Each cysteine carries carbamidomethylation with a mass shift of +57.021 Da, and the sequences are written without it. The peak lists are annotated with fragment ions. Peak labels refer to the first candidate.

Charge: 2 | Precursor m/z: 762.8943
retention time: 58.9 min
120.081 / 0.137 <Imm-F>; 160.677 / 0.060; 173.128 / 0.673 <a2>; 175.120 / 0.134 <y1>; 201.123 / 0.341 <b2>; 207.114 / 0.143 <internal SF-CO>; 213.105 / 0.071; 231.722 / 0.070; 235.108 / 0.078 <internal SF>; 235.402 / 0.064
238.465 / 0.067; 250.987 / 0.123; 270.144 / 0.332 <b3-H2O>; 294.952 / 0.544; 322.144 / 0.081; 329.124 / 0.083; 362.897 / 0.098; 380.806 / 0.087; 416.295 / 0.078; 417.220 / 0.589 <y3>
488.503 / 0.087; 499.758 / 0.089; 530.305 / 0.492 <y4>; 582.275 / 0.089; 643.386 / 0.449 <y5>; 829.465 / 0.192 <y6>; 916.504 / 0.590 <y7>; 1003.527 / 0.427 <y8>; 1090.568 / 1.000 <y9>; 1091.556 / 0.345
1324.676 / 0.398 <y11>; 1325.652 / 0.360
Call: SLSFSSSWIINQR 99%
Molecular formula: C68H105N19O21
Monoisotopic mass: 1523.7732 Da
Explained intensity: 71%
From protein: ATP-binding cassette sub-family C member 11 (ABCC11, Q96J66)
Residues: 217-229
Observed mass: 1523.774 Da
Stretches of unproven order: S1-L2, S3-F4, N11-Q12

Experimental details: The biological material was derived from Homo sapiens. Digestion of the proteins employed trypsin. MS/MS fragmentation: HCD.